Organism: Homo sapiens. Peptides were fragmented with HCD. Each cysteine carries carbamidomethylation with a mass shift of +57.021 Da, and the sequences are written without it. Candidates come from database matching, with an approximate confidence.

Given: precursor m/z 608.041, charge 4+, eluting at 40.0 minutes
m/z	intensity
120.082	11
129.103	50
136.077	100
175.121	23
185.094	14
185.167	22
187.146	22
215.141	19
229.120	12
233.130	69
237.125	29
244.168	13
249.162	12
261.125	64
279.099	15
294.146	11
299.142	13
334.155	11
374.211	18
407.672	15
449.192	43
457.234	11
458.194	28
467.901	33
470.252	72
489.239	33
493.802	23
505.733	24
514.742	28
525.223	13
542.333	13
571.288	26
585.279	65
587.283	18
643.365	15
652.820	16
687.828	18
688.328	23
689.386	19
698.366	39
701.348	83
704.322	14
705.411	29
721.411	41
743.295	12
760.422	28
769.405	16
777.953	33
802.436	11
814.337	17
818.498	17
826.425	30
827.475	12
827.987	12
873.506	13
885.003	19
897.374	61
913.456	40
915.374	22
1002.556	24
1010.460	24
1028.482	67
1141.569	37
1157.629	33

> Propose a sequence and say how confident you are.
YSHHSMATLPYLDSGALDGTHR [0.99]

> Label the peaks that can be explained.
{"136.08": "imm Y", "175.12": "y1", "187.15": "internal TL-CO", "215.14": "internal TL", "229.12": "internal LD", "233.13": "internal PY-CO", "261.13": "internal PY", "374.21": "internal LPY", "407.67": "b7²⁺", "449.19": "b8-H2O²⁺", "457.23": "y9²⁺", "458.19": "b8²⁺", "467.90": "b12³⁺", "470.25": "y4", "489.24": "internal PYLD", "505.73": "b9-H2O²⁺", "514.74": "b9²⁺", "525.22": "b4", "571.29": "y11²⁺", "585.28": "y5", "652.82": "y12²⁺", "698.37": "y6", "701.35": "b12²⁺", "743.30": "b6", "769.41": "y7", "814.34": "b7", "826.43": "y8", "897.37": "b8-H2O", "913.46": "y9", "915.37": "b8", "1010.46": "b9-H2O", "1028.48": "b9", "1141.57": "y11"}